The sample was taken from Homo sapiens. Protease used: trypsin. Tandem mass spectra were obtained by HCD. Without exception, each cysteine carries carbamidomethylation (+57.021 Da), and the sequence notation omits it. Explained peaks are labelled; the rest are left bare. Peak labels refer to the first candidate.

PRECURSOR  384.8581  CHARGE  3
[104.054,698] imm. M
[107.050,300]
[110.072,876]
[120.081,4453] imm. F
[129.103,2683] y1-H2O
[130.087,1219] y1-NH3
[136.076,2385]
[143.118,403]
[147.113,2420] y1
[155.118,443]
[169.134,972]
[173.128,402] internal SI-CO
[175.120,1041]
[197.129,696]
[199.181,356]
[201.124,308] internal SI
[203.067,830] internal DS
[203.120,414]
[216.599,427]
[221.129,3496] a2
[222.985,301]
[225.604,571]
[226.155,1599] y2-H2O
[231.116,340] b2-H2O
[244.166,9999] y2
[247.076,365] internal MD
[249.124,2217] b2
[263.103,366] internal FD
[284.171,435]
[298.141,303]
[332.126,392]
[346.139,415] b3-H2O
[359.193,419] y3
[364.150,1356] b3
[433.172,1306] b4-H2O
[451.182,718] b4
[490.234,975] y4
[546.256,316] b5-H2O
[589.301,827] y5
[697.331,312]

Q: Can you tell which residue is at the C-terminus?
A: It is lysine (K).

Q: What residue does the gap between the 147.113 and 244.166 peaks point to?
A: Taking the difference yields 97.053, in agreement with proline (P), residue mass 97.053.

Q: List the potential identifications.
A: TFDSIVMDPK, probability 0.99

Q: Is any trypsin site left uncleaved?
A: None were missed.

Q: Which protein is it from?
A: Protein disulfide-isomerase A4 (PDIA4, P13667), residues 534 to 543.

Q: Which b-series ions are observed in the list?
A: b2, b3 and b4.